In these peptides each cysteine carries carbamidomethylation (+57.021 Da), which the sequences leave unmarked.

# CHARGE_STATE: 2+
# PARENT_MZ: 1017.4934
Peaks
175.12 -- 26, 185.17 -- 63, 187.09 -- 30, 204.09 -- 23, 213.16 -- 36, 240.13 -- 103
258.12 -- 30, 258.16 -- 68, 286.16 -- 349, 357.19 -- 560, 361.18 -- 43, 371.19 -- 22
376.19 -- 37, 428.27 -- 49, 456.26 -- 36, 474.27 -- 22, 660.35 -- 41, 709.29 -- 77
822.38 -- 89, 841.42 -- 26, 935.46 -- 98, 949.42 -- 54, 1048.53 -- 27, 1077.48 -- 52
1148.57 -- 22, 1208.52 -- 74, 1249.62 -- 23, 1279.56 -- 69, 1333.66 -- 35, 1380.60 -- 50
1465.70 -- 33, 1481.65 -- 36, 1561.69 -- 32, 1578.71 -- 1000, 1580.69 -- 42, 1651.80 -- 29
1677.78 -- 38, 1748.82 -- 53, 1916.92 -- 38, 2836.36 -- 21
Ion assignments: 175.12: y1, 361.18: y3, 474.27: y4, 660.35: y5, 949.42: y7, 1077.48: y8, 1208.52: y9, 1279.56: y10, 1380.60: y11, 1481.65: y12, 1578.71: y13, 1677.78: y14, 1748.82: y15, 286.16: b2, 357.19: b3, 456.26: b4, 1561.69: y13-NH3, 258.16: a2, 428.27: a4, 258.12: internal-WA, 371.19: internal-PTTA
Proposed peptide: VWAVPTTAMQCEWLGER
ID confidence: 90%
Other candidates: none
Precursor mass error: +11.0 ppm
Matched intensity: 76%
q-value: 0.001
Protein: Amine oxidase domain-containing protein (SMACR_02507, A0A8S8ZV60)
Residues: 164-180
Measured neutral mass: 2032.972 Da

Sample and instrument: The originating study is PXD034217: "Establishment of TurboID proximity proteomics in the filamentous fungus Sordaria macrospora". Biological source: Sordaria macrospora. Recorded for this sample: material: mycelium; medium: Sordaria Westergaard's medium with 50 nM biotin and 40 mg/L arginine; time: 4 days growth; treatment: biotin boost 10 µM, 30 min; extract: biotin affinity purification (Strep-Tactin). Protease: trypsin. The measurements were made on Q Exactive HF. Fragment peaks have been charge-reduced to 1+ wherever their charge could be determined.